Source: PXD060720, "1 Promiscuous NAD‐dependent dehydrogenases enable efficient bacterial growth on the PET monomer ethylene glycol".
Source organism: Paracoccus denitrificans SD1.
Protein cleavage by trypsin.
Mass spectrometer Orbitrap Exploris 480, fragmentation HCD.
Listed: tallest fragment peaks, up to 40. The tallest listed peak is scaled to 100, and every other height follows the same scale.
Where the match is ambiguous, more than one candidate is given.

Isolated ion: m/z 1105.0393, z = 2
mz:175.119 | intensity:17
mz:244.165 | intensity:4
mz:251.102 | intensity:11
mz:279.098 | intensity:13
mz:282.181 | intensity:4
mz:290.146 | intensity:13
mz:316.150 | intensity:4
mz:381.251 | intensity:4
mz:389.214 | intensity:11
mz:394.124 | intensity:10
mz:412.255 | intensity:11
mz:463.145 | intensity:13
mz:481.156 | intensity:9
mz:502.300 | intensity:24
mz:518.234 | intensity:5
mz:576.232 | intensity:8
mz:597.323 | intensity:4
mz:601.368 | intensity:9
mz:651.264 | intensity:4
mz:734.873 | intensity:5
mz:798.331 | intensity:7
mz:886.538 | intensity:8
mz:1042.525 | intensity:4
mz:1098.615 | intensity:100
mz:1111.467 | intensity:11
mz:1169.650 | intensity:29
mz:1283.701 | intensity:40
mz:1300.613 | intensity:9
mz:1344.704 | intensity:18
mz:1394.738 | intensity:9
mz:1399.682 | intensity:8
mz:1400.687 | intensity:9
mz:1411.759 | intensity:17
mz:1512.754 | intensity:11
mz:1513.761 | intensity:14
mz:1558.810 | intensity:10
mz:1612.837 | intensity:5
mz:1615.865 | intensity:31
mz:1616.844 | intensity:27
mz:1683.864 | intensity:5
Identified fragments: y1 (175.12), a2 (251.10), b2 (279.10), y2 (290.15), DSL internal (316.15), y3 (389.21), b3 (394.12), b4-H2O (463.15), b4 (481.16), y4 (502.30), b5-H2O (576.23), PDATLV internal (597.32), y5 (601.37), b6 (651.26), b7 (798.33), y8 (886.54), y10 (1098.62), b10 (1111.47), y11 (1169.65), y12 (1283.70), y13-NH3 (1394.74), y13 (1411.76), y14 (1558.81)
Putative peptide: DYDSLGFQNAPDATLVLVDR [99%]
Mods: none; Elemental formula: C97H149N25O34; Calculated monoisotopic mass: 2208.0699 Da; Explained intensity: 69%; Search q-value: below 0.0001; Protein: Putative PAS/PAC sensor protein (Pden_4682, A1BB49); Residues: 12-31